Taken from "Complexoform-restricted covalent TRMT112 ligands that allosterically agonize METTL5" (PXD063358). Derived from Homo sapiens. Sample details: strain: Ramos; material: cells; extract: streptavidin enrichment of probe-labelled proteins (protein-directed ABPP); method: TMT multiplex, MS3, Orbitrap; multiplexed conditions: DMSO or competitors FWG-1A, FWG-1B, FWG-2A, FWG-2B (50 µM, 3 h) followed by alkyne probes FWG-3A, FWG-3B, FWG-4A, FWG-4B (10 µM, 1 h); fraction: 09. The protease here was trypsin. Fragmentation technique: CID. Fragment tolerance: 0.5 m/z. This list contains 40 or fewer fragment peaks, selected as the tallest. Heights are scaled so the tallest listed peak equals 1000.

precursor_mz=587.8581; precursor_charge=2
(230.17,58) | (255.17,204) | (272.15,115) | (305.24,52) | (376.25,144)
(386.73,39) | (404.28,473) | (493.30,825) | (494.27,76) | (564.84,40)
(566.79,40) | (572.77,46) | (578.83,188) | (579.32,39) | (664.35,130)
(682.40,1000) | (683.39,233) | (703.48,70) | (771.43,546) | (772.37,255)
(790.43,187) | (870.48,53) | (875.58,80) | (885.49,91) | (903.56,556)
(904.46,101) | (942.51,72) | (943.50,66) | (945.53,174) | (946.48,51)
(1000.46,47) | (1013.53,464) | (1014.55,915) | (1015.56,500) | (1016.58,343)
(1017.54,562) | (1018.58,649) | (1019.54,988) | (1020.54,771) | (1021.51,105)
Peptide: (+304.21)-VDLATVPR (more likely than not) / (+304.21)-VVDVSVPR (less likely)
Another sequence also explains some of the peaks.
Precursor neutral mass: 1173.702 Da
Explained peaks, taking the likeliest candidate:
m/z 255.17: y(2)-NH3
m/z 272.15: y(2)
m/z 376.25: a(1)
m/z 404.28: b(1)
m/z 578.83: p-H2O²⁺
m/z 703.48: b(4)
m/z 771.43: y(7)
m/z 772.37: y(7) 13C
m/z 875.58: a(6)
m/z 885.49: b(6)-H2O
m/z 903.56: b(6)
m/z 904.46: b(6) 13C
m/z 1000.46: b(7)